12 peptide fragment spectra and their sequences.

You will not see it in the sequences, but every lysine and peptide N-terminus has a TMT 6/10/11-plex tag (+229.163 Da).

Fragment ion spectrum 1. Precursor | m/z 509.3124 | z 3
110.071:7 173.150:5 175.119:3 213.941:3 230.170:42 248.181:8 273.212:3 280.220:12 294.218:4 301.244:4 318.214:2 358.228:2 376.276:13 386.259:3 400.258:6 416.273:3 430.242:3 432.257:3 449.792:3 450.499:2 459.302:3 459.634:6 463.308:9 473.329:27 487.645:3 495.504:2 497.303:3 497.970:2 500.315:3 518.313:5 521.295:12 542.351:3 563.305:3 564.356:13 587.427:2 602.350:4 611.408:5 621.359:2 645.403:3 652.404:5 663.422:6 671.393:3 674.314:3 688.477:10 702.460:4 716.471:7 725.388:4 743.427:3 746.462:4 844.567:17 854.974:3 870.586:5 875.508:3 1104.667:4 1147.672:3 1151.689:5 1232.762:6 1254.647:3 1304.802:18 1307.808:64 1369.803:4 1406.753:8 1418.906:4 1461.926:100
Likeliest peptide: KEM(+15.99)VTSK 0.90
Fragment annotation: 230.17 intact tag; 294.22 b1++; 376.28 y1; 432.26 b3++; 463.31 y2; 564.36 y3; 587.43 b1; 663.42 y4; 688.48 a2; 716.47 b2; 746.46 y5-CH4SO; 875.51 y6-CH4SO

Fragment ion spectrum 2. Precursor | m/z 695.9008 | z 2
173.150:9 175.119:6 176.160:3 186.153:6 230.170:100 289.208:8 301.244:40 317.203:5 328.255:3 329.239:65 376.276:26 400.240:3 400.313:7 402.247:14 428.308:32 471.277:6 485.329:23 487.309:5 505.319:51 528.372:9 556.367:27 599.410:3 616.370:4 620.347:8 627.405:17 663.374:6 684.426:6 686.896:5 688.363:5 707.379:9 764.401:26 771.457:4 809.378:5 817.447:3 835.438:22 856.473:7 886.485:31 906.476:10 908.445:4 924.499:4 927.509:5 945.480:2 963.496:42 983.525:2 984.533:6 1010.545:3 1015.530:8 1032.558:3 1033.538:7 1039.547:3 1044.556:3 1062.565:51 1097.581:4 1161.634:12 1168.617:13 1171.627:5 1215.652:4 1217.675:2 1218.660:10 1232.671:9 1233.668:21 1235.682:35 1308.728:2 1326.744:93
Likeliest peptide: VVGAAGSDEK 0.99
Fragment annotation: 230.17 intact tag; 301.24 a1; 329.24 b1; 376.28 y1; 400.31 a2; 428.31 b2; 485.33 b3; 487.31 y2-H2O; 505.32 y2; 528.37 a4; 556.37 b4; 599.41 a5; 620.35 y3; 627.41 b5; 684.43 b6; 686.90 precursor-H2O++; 707.38 y4; 764.40 y5; 771.46 b7; 835.44 y6; 886.49 b8; 906.48 y7; 945.48 y8-H2O; 963.50 y8; 1015.53 b9; 1044.56 y9-H2O; 1062.57 y9

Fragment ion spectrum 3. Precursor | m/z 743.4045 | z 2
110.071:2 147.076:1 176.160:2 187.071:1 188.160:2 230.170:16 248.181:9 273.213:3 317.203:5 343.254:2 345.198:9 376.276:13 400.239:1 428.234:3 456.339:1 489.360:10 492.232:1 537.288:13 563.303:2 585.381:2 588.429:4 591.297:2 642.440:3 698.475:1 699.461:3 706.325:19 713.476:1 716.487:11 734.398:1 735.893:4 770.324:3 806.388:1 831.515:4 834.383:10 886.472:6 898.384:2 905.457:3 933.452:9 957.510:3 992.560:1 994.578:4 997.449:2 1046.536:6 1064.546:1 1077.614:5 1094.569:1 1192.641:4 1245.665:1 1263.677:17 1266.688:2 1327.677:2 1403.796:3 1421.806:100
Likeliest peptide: DM(+15.99)YDQVLK 0.99
Fragment annotation: 230.17 intact tag; 317.20 a1; 345.20 b1; 376.28 y1; 428.23 b2-CH4SO; 489.36 y2; 492.23 b2; 588.43 y3; 591.30 b3-CH4SO; 698.48 y4-H2O; 699.46 y4-NH3; 706.33 b4-CH4SO; 716.49 y4; 734.40 precursor-H2O++; 770.32 b4; 831.52 y5; 834.38 b5-CH4SO; 898.38 b5; 933.45 b6-CH4SO; 994.58 y6; 997.45 b6; 1046.54 b7-CH4SO; 1077.61 y7-CH4SO

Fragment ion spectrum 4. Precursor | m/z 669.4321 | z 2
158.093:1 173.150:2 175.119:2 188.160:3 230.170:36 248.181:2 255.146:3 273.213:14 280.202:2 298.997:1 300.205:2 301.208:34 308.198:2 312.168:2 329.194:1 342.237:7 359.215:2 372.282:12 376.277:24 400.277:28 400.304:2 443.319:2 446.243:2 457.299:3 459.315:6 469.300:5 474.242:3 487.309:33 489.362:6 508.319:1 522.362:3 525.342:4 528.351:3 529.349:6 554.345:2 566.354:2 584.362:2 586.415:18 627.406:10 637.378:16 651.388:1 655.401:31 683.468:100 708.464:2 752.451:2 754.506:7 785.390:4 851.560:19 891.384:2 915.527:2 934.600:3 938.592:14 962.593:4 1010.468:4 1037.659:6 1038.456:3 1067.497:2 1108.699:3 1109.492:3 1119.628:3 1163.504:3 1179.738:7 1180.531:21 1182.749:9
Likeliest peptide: AVSPAPPIK 0.99
Fragment annotation: 230.17 intact tag; 273.21 a1; 301.21 b1; 308.20 internal PPI; 342.24 y4++; 372.28 a2; 376.28 y1; 400.28 b2; 459.32 a3; 469.30 b3-H2O; 487.31 b3; 489.36 y2; 566.35 b4-H2O; 584.36 b4; 586.42 y3; 627.41 a5; 655.40 b5; 683.47 y4; 752.45 b6; 754.51 y5; 851.56 y6; 934.60 a8; 938.59 y7; 962.59 b8; 1037.66 y8

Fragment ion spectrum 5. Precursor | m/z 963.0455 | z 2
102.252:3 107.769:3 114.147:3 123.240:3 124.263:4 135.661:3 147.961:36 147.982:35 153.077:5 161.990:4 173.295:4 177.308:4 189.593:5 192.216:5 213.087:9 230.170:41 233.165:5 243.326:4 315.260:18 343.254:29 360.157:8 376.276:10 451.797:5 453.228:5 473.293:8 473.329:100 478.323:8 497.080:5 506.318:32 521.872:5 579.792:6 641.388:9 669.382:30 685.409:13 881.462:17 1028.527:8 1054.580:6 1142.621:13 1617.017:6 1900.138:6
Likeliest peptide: IYYPDFIVPDPK 0.99
Fragment annotation: 213.09 internal PD; 230.17 intact tag; 315.26 a1; 343.25 b1; 360.16 internal PDF; 376.28 y1; 473.33 y2; 478.32 a2; 506.32 b2; 641.39 a3; 669.38 b3; 685.41 y4; 881.46 b5; 1028.53 b6; 1142.62 y8-NH3

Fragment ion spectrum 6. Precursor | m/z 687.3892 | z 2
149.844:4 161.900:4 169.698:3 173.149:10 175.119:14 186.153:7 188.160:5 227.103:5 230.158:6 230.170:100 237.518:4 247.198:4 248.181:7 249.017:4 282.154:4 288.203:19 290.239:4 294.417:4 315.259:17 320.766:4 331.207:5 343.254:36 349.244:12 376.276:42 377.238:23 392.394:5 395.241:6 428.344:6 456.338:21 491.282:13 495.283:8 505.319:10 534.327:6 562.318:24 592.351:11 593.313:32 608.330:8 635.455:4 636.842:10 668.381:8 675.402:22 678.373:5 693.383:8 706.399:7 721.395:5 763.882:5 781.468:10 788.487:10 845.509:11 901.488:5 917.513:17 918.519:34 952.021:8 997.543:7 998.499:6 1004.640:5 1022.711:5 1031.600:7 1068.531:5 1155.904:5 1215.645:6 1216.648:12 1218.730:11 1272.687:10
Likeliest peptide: FTDIYEK 0.95
Fragment annotation: 230.17 intact tag; 349.24 a1; 376.28 y1; 377.24 b1; 505.32 y2; 593.31 b3; 668.38 y3; 706.40 b4; 781.47 y4; 997.54 y6; 998.50 b6

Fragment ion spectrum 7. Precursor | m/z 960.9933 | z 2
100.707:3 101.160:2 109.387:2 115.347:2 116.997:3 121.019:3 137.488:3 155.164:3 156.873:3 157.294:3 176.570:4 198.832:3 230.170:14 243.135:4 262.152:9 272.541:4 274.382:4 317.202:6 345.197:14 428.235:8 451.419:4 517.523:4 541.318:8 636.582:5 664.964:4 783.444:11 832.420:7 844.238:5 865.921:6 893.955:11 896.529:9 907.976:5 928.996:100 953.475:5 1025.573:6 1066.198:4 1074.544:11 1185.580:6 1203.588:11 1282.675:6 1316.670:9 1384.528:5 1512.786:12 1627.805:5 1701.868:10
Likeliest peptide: DM(+15.99)LLELEEQLAESR 0.90
Fragment annotation: 230.17 intact tag; 262.15 y2; 317.20 a1; 345.20 b1; 428.24 b2-CH4SO; 541.32 b3-CH4SO; 783.44 b5-CH4SO; 832.42 y7; 896.53 b6-CH4SO; 929.00 precursor-CH4SO++; 1025.57 b7-CH4SO; 1074.54 y9; 1185.58 y10-H2O; 1203.59 y10; 1282.68 b9-CH4SO; 1316.67 y11; 1512.79 b11-H2O

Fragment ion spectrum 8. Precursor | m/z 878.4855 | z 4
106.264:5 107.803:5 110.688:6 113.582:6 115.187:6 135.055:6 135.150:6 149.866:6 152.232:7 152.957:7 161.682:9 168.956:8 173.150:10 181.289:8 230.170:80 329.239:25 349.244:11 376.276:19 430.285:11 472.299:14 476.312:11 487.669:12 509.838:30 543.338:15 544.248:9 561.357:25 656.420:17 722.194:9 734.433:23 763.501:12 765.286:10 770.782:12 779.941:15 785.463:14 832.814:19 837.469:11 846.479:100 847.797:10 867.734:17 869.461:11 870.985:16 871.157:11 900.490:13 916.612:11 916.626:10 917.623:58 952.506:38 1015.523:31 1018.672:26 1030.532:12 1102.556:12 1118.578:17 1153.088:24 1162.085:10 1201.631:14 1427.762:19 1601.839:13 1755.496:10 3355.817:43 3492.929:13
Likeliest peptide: LEAIEDDSVKETDSSSASAVTPSKK 0.99
Fragment annotation: 230.17 intact tag; 376.28 y1; 472.30 b2; 509.84 y5++; 543.34 b3; 656.42 b4; 770.78 y16+++; 779.94 b10++; 785.46 b5; 832.81 y18+++; 871.16 y19+++; 900.49 b6; 917.62 y4; 952.51 b13++; 1015.52 b7; 1018.67 y5; 1030.53 b15-H2O++; 1102.56 b8; 1118.58 b17++; 1153.09 b18-H2O++; 1162.09 b18++; 1201.63 b9

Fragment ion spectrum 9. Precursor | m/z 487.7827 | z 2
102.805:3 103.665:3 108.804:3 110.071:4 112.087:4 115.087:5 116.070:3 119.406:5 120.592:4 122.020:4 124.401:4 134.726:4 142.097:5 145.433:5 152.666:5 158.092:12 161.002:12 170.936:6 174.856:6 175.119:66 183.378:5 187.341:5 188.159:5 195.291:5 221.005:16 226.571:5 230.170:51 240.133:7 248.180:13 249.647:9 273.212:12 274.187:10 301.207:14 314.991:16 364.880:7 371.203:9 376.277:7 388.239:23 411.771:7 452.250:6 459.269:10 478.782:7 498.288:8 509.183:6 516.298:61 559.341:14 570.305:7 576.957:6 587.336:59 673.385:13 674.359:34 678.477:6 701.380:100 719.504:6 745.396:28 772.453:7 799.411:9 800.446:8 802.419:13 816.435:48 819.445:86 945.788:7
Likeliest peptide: ASQANVR 0.95
Fragment annotation: 112.09 R-NH3 immonium; 158.09 y1-NH3; 175.12 y1; 230.17 intact tag; 273.21 a1; 274.19 y2; 301.21 b1; 371.20 y3-NH3; 388.24 b2; 459.27 y4; 478.78 precursor-H2O++; 498.29 b3-H2O; 516.30 b3; 559.34 a4; 570.31 b4-NH3; 587.34 b4; 673.39 a5; 674.36 y6; 701.38 b5; 772.45 a6; 800.45 b6

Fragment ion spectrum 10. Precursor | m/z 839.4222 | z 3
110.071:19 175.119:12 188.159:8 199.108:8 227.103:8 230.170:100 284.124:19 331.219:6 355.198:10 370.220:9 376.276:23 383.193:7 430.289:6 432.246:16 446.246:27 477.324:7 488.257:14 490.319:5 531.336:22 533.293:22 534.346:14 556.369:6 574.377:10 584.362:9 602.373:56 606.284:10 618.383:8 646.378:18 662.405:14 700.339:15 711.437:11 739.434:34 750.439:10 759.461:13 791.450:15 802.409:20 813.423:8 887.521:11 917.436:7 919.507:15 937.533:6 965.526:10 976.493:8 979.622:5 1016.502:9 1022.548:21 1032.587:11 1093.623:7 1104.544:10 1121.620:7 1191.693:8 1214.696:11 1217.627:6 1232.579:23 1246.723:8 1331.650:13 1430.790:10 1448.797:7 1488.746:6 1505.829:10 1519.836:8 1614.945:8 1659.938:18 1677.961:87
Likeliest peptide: VTTAHPEGVVSEVDM(+15.99)LSSQER 0.90
Fragment annotation: 110.07 H immonium; 175.12 y1; 230.17 intact tag; 284.12 internal PEG; 370.22 b5++; 383.19 internal PEGV; 430.29 b2; 531.34 b3; 574.38 a4; 584.36 b4-H2O; 602.37 b4; 606.28 y5; 711.44 a5; 739.43 b5; 802.41 y7-CH4SO; 917.44 y8-CH4SO; 937.53 a7; 965.53 b7; 1016.50 y9-CH4SO; 1022.55 b8; 1093.62 a9; 1121.62 b9; 1232.58 y11-CH4SO; 1331.65 y12-CH4SO

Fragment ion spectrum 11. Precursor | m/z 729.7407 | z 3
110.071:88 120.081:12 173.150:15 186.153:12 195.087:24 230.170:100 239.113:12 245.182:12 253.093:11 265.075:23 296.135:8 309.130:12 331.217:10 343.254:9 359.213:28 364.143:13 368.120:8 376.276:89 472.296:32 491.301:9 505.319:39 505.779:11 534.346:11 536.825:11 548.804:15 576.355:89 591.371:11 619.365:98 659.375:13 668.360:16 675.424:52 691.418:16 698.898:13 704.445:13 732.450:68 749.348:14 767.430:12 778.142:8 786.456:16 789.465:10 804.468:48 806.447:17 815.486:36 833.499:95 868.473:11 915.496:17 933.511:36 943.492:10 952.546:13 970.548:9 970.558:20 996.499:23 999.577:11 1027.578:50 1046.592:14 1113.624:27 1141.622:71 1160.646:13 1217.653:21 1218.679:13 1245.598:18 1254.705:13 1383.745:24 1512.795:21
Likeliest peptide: ELFITHGNLEEVAEK 0.99
Fragment annotation: 110.07 H immonium; 120.08 F immonium; 195.09 internal HG; 230.17 intact tag; 239.11 internal TH; 296.14 internal THG; 309.13 internal HGN; 331.22 a1; 359.21 b1; 376.28 y1; 472.30 b2; 505.32 y2; 576.36 y3; 591.37 a3; 619.37 b3; 675.42 y4; 732.45 b4; 786.46 y5-H2O; 804.47 y5; 815.49 b5-H2O; 833.50 b5; 915.50 y6-H2O; 933.51 y6; 952.55 b6-H2O; 970.56 b6; 999.58 a7; 1027.58 b7; 1046.59 y7; 1113.62 a8; 1141.62 b8; 1160.65 y8; 1217.65 y9; 1254.71 b9; 1383.75 b10; 1512.80 b11

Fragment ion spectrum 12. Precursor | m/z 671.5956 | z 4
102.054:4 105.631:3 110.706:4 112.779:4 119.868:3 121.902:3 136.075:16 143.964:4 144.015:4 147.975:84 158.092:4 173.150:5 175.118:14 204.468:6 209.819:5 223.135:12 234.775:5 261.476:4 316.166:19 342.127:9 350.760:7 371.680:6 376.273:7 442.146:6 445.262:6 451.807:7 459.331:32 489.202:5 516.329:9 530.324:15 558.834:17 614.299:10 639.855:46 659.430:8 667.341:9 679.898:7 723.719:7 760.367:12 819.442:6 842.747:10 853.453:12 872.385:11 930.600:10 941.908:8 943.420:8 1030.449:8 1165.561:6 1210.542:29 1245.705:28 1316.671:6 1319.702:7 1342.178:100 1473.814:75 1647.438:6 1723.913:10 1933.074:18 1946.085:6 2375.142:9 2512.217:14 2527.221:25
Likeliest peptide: LKTEEGEIDYSAEEGENRR 0.99
Fragment annotation: 102.05 E immonium; 136.08 Y immonium; 158.09 y1-NH3; 175.12 y1; 223.14 y3++; 316.17 y5++; 350.76 b2++; 371.68 y6-H2O++; 445.26 y3; 530.32 b5++; 558.83 b6++; 614.30 y5-NH3; 667.34 precursor-NH3++++; 679.90 b8++; 760.37 y6; 853.45 b11-H2O++; 872.39 y7-NH3; 930.60 b4; 941.91 y16++; 943.42 y8-NH3; 1030.45 y9-NH3; 1210.54 y10; 1245.71 b7; 1342.18 precursor++; 1473.81 b9; 1723.91 b11

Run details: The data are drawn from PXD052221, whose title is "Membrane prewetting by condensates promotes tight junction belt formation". Sample origin: Canis lupus familiaris. Protein cleavage by trypsin. Data were collected on Orbitrap Fusion Lumos.